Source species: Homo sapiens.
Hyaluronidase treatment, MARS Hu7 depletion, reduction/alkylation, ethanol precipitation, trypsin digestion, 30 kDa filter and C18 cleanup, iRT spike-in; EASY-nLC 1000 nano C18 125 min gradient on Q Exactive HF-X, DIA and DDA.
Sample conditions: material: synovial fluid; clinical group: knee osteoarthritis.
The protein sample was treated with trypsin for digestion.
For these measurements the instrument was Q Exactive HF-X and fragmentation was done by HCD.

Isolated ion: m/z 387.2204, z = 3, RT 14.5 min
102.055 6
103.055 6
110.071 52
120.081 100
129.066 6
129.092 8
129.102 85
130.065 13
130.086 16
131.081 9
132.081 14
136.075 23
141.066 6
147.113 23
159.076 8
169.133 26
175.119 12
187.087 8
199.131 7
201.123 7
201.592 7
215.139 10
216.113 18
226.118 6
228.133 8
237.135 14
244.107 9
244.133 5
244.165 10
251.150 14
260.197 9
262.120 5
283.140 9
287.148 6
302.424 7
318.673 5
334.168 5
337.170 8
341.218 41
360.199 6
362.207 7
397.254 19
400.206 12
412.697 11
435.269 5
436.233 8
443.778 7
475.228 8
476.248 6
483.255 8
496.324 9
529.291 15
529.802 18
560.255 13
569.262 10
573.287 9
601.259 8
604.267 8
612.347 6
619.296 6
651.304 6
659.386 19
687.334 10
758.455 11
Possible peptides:
* TGDKVYVHLK: firm
Mods: none
Calculated mass: 1158.6397 Da
Precursor mass error: -0.3 ppm
Explained intensity: 39%
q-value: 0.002
Protein match: Ceruloplasmin (CP, P00450)
Taxon: Homo sapiens
Precursor neutral mass: 1158.639 Da
Specificity: one end was not made by the enzyme
Order not shown by the fragments: none
Assigned peaks: imm. H at 110.071; y(1)-H2O at 129.102; y(1)-NH3 at 130.086; a(2) at 131.081; imm. Y at 136.075; b(2)-H2O at 141.066; y(1) at 147.113; b(2) at 159.076; y(3)²⁺ at 199.131; y(2) at 260.197; int(VYV) at 362.207; y(3) at 397.254; y(7)-NH3²⁺ at 435.269; y(7)²⁺ at 443.778; b(5)-H2O at 483.255; y(4) at 496.324; y(9)²⁺ at 529.802; y(5) at 659.386; y(6) at 758.455